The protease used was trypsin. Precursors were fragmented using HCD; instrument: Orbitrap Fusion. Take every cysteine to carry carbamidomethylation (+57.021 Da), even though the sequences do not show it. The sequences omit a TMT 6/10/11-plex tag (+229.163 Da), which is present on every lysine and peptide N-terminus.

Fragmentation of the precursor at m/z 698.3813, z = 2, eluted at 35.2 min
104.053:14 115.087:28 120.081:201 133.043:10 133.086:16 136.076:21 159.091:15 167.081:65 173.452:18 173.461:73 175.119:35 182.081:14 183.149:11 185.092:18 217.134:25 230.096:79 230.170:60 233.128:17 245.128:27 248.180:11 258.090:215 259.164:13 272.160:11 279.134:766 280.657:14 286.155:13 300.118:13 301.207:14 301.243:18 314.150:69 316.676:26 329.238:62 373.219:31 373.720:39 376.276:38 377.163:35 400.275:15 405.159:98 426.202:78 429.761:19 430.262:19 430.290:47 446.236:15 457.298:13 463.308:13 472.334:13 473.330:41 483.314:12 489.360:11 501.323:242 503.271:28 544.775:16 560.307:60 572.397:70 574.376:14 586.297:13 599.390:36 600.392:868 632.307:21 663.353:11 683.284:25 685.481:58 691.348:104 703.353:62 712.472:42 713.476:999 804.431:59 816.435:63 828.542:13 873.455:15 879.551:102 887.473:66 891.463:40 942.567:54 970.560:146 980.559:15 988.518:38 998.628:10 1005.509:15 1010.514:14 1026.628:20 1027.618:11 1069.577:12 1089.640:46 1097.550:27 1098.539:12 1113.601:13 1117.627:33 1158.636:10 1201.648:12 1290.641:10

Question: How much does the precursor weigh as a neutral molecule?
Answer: A neutral mass of 1394.748 Da follows from (m/z − 1.00728) × 2.

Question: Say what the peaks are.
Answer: 182.08 [y1 +Y], 279.13 [y2 +P], 426.20 [y3 +F], 683.28 [y5 +PC], 329.24 [b1 +V], 430.29 [b2 +T], 501.32 [b3 +A], 600.39 [b4 +V], 713.48 [b5 +I], 970.56 [b7 +PC], 1117.63 [b8 +F], 483.31 [b3-H2O], 301.24 [a1], 473.33 [a3], 572.40 [a4], 685.48 [a5], 942.57 [a7], 1089.64 [a8], 217.13 [internal FP-CO], 230.10 [internal PC-CO], 245.13 [internal FP], 258.09 [internal PC], 272.16 [internal TAV], 405.16 [internal PCF], 120.08 [immonium F], 133.04 [immonium C(cam)], 136.08 [immonium Y], 230.17 [tag ion]

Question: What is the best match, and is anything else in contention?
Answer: VTAVIPCFPY
Reliability: 99%
Not ruled out: none in contention

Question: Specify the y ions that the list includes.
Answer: y1, y2, y3 and y5.

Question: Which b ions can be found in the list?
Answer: b1, b2, b3, b4, b5, b7 and b8.

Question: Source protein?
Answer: Ribose-phosphate pyrophosphokinase 1 (PRPS1, P60891), residues 85 to 94 (other genes whose proteins hold it: 2).

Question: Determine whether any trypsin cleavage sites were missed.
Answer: No site was missed.